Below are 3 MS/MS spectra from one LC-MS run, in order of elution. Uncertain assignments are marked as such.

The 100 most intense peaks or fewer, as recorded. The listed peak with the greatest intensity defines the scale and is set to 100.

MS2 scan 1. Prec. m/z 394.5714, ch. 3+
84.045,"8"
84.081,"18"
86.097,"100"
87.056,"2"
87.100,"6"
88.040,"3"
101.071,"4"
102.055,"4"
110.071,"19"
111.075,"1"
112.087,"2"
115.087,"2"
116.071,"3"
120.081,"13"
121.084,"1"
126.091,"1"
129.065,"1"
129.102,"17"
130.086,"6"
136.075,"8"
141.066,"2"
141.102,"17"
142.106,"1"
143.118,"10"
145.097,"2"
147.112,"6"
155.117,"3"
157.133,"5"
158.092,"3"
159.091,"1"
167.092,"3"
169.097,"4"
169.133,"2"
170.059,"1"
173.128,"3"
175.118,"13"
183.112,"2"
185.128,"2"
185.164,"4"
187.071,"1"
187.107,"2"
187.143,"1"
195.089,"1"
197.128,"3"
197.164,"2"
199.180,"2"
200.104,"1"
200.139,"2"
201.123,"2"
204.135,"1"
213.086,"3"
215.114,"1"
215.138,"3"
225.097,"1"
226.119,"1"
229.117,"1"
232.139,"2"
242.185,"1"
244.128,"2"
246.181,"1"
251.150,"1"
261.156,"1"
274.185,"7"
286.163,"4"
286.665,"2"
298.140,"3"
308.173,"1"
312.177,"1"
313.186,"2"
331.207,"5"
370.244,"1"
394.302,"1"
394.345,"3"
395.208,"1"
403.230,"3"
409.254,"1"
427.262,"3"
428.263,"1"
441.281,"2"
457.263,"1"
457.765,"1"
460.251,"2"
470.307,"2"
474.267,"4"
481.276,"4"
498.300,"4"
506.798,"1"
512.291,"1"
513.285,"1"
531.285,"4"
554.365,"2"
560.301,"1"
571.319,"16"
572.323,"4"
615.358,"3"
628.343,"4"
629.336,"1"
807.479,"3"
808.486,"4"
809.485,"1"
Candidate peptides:
1. [+57.0215]-KLQALPAEVR, probability 55%
2. K[+57.0215]LQALPAEVR, probability 5%
Too few site-determining ions to place the modification firmly.
Neutral mass: 1180.692 Da
What each peak is for the leading candidate: imm(E-H2O) at 84.045; imm(K-NH3) at 84.081; imm(L/I) at 86.097; imm(L/I) isotope at 87.100; imm(Q) at 101.071; imm(E) at 102.055; imm(R-NH3) at 112.087; b_2-H2O²⁺ at 141.102; int AL-CO at 157.133; y_1-NH3 at 158.092; int PA at 169.097; y_1 at 175.118; int AL at 185.128; int QA at 200.104; int EV-CO at 201.123; int EV at 229.117; y_2 at 274.185; y_5²⁺ at 286.163; y_5²⁺ isotope at 286.665; int PAE at 298.140; int LQA at 313.186; y_3 at 403.230; b_3-H2O at 409.254; b_3 at 427.262; b_3 isotope at 428.263; a_4 at 470.307; y_4 at 474.267; b_4-NH3 at 481.276; b_4 at 498.300; y_5 at 571.319; y_5 isotope at 572.323

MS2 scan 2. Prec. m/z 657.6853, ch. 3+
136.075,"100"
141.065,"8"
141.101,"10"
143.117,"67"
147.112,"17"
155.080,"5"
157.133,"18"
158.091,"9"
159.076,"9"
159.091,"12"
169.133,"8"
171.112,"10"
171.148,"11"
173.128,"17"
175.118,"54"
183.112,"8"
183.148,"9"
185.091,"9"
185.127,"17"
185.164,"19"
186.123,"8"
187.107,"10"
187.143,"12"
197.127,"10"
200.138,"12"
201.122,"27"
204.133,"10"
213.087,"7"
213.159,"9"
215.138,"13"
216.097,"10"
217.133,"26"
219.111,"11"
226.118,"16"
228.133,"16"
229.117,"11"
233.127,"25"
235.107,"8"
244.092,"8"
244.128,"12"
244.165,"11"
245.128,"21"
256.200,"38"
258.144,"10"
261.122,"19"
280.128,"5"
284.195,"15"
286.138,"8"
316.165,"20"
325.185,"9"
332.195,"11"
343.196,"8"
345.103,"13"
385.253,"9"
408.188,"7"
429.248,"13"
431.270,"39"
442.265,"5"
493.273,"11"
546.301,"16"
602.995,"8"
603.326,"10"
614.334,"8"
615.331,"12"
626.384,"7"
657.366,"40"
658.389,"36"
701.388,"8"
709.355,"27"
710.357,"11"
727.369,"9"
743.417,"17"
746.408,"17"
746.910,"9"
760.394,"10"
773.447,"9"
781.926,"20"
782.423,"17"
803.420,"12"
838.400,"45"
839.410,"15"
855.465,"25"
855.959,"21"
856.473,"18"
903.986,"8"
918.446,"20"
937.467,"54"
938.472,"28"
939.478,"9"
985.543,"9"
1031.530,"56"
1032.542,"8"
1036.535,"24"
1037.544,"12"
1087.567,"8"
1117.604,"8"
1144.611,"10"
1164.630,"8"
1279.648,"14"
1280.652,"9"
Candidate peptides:
1. YPFALVDKVVEYDAGKR picked at isotope +1, probability 99%
Elemental formula: C92H140N22O26 | Explained intensity: 45% | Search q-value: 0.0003 | Protein's organism: Phaeodactylum tricornutum | Neutral mass: 1970.034 Da (M+1 peak)
What each peak is: imm(Y) at 136.075; y_1-NH3 at 158.091; y_1 at 175.118; a_2 at 233.127; int DAG at 244.092; b_2 at 261.122; int ALV at 284.195; int PFA at 316.165; int FAL at 332.195; int VDK at 343.196; b_3 at 408.188; int PFAL at 429.248; y_4 at 431.270; int VDKV at 442.265; y_5 at 546.301; y_16³⁺ at 602.995; y_16³⁺ isotope at 603.326; y_6 at 709.355; y_6 isotope at 710.357; y_13²⁺ at 746.408; y_13²⁺ isotope at 746.910; y_14²⁺ at 781.926; y_14²⁺ isotope at 782.423; y_7 at 838.400; y_7 isotope at 839.410; y_15²⁺ at 855.465; y_15²⁺ isotope at 855.959; y_16²⁺ at 903.986; y_8 at 937.467; y_8 isotope at 938.472; y_8 2nd isotope at 939.478; y_9 at 1036.535; y_9 isotope at 1037.544; y_10 at 1164.630; y_11 at 1279.648; y_11 isotope at 1280.652

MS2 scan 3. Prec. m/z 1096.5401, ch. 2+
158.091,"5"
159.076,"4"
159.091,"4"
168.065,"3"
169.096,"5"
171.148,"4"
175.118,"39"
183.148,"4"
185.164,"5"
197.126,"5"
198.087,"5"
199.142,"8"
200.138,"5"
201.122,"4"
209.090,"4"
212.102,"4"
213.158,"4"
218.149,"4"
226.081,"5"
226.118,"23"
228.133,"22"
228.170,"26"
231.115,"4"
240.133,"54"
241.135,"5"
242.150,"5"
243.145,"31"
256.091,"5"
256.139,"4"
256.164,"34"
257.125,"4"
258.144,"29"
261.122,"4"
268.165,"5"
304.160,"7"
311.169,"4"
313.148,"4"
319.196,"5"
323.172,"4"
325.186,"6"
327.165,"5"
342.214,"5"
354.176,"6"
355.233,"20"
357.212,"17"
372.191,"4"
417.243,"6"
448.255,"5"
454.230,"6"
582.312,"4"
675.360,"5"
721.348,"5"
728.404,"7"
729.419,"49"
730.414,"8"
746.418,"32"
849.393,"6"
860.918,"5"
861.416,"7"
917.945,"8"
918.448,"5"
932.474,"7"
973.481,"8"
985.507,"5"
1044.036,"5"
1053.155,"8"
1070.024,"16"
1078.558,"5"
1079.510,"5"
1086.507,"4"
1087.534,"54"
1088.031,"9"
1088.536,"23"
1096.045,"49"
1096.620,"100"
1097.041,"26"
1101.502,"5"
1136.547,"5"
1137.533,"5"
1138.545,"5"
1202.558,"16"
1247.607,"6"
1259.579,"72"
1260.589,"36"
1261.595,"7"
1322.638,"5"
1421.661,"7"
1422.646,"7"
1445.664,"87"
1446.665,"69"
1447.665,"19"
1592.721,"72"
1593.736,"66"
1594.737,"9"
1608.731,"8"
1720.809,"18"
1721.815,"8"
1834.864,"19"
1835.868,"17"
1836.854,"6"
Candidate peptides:
1. GSIVNKFWGDNEDAQLLER picked at isotope +1, probability 99%
Elemental formula: C96H147N27O32 | Explained intensity: 63% | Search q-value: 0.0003 | Neutral mass: 2191.066 Da (M+1 peak)
What each peak is: y_1-NH3 at 158.091; imm(W) at 159.091; y_1 at 175.118; int IV-CO at 185.164; int SI at 201.122; int IV at 213.158; b_3-H2O at 240.133; b_3-H2O isotope at 241.135; int QL at 242.150; int NK at 243.145; b_3 at 258.144; y_2 at 304.160; int VNK at 342.214; int QLL at 355.233; b_4 at 357.212; y_3 at 417.243; b_5-NH3 at 454.230; b_7-H2O at 728.404; y_6 at 729.419; b_7 at 746.418; y_14²⁺ at 860.918; y_14²⁺ isotope at 861.416; y_15²⁺ at 917.945; y_15²⁺ isotope at 918.448; y_8 at 973.481; y_9 at 1087.534; y_9 isotope at 1088.536; y_10 at 1202.558; y_11 at 1259.579; y_11 isotope at 1260.589; y_11 2nd isotope at 1261.595; y_12 at 1445.664; y_12 isotope at 1446.665; y_12 2nd isotope at 1447.665; y_13 at 1592.721; y_13 isotope at 1593.736; y_13 2nd isotope at 1594.737; y_14 at 1720.809; y_14 isotope at 1721.815; y_15 at 1834.864; y_15 isotope at 1835.868

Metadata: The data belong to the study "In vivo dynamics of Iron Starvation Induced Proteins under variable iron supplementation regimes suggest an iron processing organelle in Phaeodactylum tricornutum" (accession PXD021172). The sample was taken from Phaeodactylum tricornutum. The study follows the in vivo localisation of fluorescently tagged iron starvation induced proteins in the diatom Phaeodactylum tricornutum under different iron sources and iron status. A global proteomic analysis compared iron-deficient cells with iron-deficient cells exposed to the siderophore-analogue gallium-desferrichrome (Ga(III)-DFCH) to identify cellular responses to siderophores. Experimental condition: material: cells. The peptides result from digestion with trypsin. MS/MS acquired on Q Exactive Plus.